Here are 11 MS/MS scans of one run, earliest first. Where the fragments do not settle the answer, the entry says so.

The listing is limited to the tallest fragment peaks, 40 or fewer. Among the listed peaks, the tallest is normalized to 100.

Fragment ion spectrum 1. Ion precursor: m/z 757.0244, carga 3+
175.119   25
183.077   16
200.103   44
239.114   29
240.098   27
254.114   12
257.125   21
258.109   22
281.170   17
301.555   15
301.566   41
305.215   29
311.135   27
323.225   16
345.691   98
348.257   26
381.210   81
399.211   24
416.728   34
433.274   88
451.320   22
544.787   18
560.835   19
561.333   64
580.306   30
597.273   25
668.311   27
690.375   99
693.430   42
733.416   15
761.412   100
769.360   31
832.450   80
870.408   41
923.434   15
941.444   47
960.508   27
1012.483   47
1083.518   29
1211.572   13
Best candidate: [TMTpro]-QQEAAQQAAATTAS[Phospho]EHSR
P(correct): 0.95
Competing matches: [TMTpro]-QQEAAQQAAATTASEHS[Phospho]R - 0.05
Formula: C82[13C]7H147N28[15N]2O37P
Error: +2.5 ppm
Explained intensity: 62%
Protein's organism: Mus musculus
Residues whose order the peaks leave open: Q7-E15, H16-S17
Annotation for the first candidate: b4 = 761.412 | b3 = 690.375 | b1 = 433.274 | b5 = 832.450 | b2 = 561.333 | y10-H3PO4 = 1012.483 | y9-H3PO4 = 941.444 | AQ internal = 200.103 | y8-H3PO4 = 870.408 | y7-H3PO4 = 769.360 | whole tag = 305.215 | y11-H3PO4 = 1083.518 | b6 = 960.508 | y6-H3PO4 = 668.311 | QE-H2O internal = 240.098 | y1 = 175.119 | y5-H3PO4 = 597.273 | y3 = 399.211 | QE internal = 258.109 | QQ internal = 257.125 | a4 = 733.416 | y12-H3PO4 = 1211.572

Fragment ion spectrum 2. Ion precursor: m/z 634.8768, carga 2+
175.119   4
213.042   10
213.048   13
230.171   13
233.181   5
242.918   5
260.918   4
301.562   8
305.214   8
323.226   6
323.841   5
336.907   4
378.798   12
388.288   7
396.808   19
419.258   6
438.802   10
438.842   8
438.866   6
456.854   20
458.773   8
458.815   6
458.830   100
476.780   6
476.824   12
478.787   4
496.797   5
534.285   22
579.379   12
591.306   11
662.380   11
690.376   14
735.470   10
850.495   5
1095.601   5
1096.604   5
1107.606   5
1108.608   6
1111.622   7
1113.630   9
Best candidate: [TMTpro]-NGDVAGK[TMTpro]
P(correct): 0.65
Competing matches: [TMTpro]-NDGVAGK[TMTpro] - 0.25
Annotation for the first candidate: b4 = 690.376 | y3 = 579.379 | a4 = 662.380 | b3 = 591.306 | whole tag = 305.214 | b1 = 419.258 | y6 = 850.495

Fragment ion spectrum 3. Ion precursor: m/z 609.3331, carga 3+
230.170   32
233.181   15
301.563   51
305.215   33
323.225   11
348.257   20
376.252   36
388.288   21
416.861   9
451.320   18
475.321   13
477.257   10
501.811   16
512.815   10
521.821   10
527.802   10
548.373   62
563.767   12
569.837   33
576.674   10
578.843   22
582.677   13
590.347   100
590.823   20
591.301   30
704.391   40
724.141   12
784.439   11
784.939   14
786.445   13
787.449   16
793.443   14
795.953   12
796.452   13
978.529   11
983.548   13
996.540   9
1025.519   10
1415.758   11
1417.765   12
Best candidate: [TMTpro]-AVDNPPRGS[Phospho]PK[TMTpro]
P(correct): 0.99
Formula: C64[13C]14H131N18[15N]4O25P
Error: +1.7 ppm
Explained intensity: 49%
Protein's organism: Mus musculus
Residues whose order the peaks leave open: P5-R7, G8-S9
Annotation: b3 = 590.347 | y2 = 548.373 | b4 = 704.391 | b1 = 376.252 | y8-H3PO4²⁺ = 569.837 | whole tag = 305.215 | b9-H3PO4²⁺ = 590.823 | a1 = 348.257 | y1 = 451.320 | b2 = 475.321 | y7-H3PO4²⁺ = 512.815 | b7²⁺ = 527.802 | p-H3PO4³⁺ = 576.674

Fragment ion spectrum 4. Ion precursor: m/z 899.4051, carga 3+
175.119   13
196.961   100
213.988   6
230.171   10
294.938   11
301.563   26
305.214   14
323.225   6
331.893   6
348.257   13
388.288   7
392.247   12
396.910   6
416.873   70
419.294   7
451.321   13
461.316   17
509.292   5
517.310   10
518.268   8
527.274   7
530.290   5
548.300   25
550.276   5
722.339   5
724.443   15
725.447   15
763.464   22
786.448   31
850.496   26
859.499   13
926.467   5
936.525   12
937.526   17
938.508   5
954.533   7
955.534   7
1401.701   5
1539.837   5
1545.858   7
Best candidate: unknown

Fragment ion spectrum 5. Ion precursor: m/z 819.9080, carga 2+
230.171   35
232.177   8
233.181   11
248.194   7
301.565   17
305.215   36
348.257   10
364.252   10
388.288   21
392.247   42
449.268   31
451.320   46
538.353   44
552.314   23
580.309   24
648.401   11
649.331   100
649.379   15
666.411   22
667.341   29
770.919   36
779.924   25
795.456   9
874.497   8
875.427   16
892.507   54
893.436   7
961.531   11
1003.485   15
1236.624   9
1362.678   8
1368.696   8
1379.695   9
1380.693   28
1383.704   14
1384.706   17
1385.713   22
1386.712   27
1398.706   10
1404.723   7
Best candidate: [TMTpro]-SGMS[Phospho]PEQSK[TMTpro]
P(correct): 0.99
Formula: C53[13C]14H114N13[15N]4O25PS
Error: +2.0 ppm
Explained intensity: 63%
Protein's organism: Mus musculus
Residues whose order the peaks leave open: none
Annotation: b4-H3PO4 = 649.331 | y5 = 892.507 | y1 = 451.320 | y2 = 538.353 | b1 = 392.247 | whole tag = 305.215 | p-H3PO4²⁺ = 770.919 | b2 = 449.268 | b3 = 580.309 | a3 = 552.314 | y3 = 666.411 | b6-H3PO4 = 875.427 | b7-H3PO4 = 1003.485 | y3-NH3 = 649.379 | y3-H2O = 648.401 | y6-H3PO4 = 961.531 | a1 = 364.252 | y4 = 795.456 | y5-H2O = 874.497

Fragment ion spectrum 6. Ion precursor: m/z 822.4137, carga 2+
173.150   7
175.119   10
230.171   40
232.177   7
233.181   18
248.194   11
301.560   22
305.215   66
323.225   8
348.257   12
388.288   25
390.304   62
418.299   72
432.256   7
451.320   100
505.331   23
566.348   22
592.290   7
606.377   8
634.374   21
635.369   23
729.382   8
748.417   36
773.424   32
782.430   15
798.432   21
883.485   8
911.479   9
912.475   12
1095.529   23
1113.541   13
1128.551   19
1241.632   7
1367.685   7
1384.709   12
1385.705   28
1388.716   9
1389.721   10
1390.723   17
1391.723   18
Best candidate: [TMTpro]-ISENYS[Phospho]DK[TMTpro]
P(correct): 0.99
Formula: C56[13C]14H113N12[15N]4O26P
Error: +1.7 ppm
Explained intensity: 64%
Protein's organism: Mus musculus
Residues whose order the peaks leave open: none
Annotation: y1 = 451.320 | b1 = 418.299 | whole tag = 305.215 | a1 = 390.304 | b4 = 748.417 | p-H3PO4²⁺ = 773.424 | b7-H3PO4 = 1095.529 | b2 = 505.331 | y3-H3PO4 = 635.369 | y2 = 566.348 | y4-H3PO4 = 798.432 | b3 = 634.374 | y7-H3PO4 = 1128.551 | y5-H3PO4 = 912.475 | b5 = 911.479 | a5 = 883.485 | a3 = 606.377

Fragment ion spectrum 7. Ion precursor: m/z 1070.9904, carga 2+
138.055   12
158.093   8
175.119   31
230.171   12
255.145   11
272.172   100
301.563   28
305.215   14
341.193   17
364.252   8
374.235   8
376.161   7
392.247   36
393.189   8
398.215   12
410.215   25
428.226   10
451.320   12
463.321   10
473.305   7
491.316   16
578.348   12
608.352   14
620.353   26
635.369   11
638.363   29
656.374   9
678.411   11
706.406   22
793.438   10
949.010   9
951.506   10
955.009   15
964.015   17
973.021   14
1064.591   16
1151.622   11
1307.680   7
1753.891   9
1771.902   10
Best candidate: [TMTpro]-SVSGASTGLSSS[Phospho]PLSS[Phospho]PR
P(correct): 0.80
Competing matches: [TMTpro]-SVSGASTGLSS[Phospho]SPLSS[Phospho]PR - 0.10
Protein's organism: Mus musculus
Annotation for the first candidate: y2 = 272.172 | b1 = 392.247 | y1 = 175.119 | y6-H3PO4 = 638.363 | b5 = 706.406 | y3-H3PO4 = 341.193 | b9 = 1064.591 | b2 = 491.316 | whole tag = 305.215 | b3 = 578.348 | a5 = 678.411 | b10 = 1151.622 | b4 = 635.369 | y2-NH3 = 255.145 | b8 = 951.506 | a2 = 463.321 | y4-H3PO4 = 428.226 | b6 = 793.438 | a1 = 364.252 | y1-NH3 = 158.093 | b2-H2O = 473.305 | b12-H3PO4 = 1307.680

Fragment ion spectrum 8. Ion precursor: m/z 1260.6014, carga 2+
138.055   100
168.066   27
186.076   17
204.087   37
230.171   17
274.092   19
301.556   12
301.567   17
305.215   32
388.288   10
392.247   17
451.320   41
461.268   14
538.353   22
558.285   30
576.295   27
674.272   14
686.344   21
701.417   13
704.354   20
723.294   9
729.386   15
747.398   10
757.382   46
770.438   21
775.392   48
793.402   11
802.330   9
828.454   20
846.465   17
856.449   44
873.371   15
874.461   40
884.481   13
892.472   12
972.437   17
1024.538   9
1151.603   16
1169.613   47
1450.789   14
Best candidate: [TMTpro]-SS[Phospho]DQAVPAIPTSNS[Phospho]YSK[TMTpro]
P(correct): 0.95
Formula: C90[13C]14H170N22[15N]4O41P2
Error: +1.6 ppm
Explained intensity: 45%
Protein's organism: Mus musculus
Residues whose order the peaks leave open: S2-D3, P7-S14
Annotation: b5-H3PO4 = 775.392 | y8-H3PO4 = 1169.613 | y1 = 451.320 | b6-H3PO4 = 874.461 | whole tag = 305.215 | b3-H3PO4 = 576.295 | y2 = 538.353 | y4-H3PO4 = 770.438 | b4-H3PO4 = 704.354 | b6 = 972.437 | b1 = 392.247 | b5 = 873.371 | b2-H3PO4 = 461.268 | y11-H3PO4 = 1450.789 | b3 = 674.272 | y3 = 701.417 | y5-H3PO4 = 884.481 | b4 = 802.330

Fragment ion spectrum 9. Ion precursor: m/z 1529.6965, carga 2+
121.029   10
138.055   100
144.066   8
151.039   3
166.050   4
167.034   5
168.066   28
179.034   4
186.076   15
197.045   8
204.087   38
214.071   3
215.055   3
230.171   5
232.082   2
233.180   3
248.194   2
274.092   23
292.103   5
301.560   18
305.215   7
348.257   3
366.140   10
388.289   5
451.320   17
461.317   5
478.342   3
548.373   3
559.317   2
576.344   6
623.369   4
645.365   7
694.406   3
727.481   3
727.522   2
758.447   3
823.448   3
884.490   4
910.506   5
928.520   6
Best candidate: [TMTpro]-RDS[Phospho]LTS[Phospho]PEDELGAEVGDEAGDK[TMTpro]
P(correct): 0.60
Competing matches: [TMTpro]-RDS[Phospho]LT[Phospho]SPEDELGAEVGDEAGDK[TMTpro] - 0.20; [TMTpro]-RDSLT[Phospho]S[Phospho]PEDELGAEVGDEAGDK[TMTpro] - 0.10
Protein's organism: Mus musculus
Annotation for the first candidate: y1 = 451.320 | b3-H3PO4 = 645.365 | whole tag = 305.215 | b2 = 576.344 | b1 = 461.317 | y3 = 623.369 | y4 = 694.406 | b4-H3PO4 = 758.447 | y5 = 823.448 | b2-NH3 = 559.317

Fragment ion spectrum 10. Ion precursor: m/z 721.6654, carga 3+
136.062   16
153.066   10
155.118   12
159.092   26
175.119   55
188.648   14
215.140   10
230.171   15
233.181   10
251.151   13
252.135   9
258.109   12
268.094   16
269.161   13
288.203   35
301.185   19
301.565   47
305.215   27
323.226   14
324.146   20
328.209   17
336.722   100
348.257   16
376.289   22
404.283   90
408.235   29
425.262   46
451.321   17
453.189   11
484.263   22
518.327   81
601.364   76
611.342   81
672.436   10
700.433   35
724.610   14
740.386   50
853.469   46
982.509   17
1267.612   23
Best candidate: [TMTpro]-VNT[Phospho]VDS[Phospho]TELEWHIR
P(correct): 0.75
Competing matches: [TMTpro]-VNT[Phospho]VDST[Phospho]ELEWHIR - 0.25
Protein's organism: Mus musculus
Annotation for the first candidate: b1 = 404.283 | y4 = 611.342 | b2 = 518.327 | b3-H3PO4 = 601.364 | y1 = 175.119 | y5 = 740.386 | y6 = 853.469 | y3 = 425.262 | y2 = 288.203 | b4-H3PO4 = 700.433 | y3-NH3 = 408.235 | whole tag = 305.215 | imm. W = 159.092 | y10-H3PO4 = 1267.612 | a1 = 376.289 | WH internal = 324.146 | y7 = 982.509 | HI internal = 251.151 | EWH internal = 453.189

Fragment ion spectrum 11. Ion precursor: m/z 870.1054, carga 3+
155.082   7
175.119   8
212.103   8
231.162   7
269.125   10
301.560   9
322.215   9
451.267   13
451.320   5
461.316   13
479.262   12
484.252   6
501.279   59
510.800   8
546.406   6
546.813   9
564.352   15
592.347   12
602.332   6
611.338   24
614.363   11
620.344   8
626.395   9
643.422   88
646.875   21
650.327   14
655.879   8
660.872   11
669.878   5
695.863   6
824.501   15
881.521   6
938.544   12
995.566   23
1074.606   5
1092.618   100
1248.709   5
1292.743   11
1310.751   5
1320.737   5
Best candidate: [TMTpro]-RLS[Phospho]PPGGSGS[Phospho]GVPGGGPLLPTAGR
P(correct): 0.50
Competing matches: [TMTpro]-RLS[Phospho]PPGGS[Phospho]GSGVPGGGPLLPTAGR - 0.40
Protein's organism: Mus musculus
Annotation for the first candidate: y12 = 1092.618 | b3-H3PO4 = 643.422 | y5 = 501.279 | y11 = 995.566 | y8 = 824.501 | b1 = 461.316 | PGGGPL internal = 479.262 | y10 = 938.544 | y6 = 614.363 | PGGG internal = 269.125 | y12²⁺ = 546.813 | b3-H3PO4²⁺ = 322.215 | PGG internal = 212.103 | y1 = 175.119 | b1²⁺ = 231.162 | PG internal = 155.082 | y5-NH3 = 484.252 | y9 = 881.521 | a2 = 546.406 | y12-H2O = 1074.606 | y14 = 1248.709

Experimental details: The sample under study is from Mus musculus. Sample details: material: brain. Digestion was done with trypsin. Recorded with HCD fragmentation (instrument: Q Exactive HF).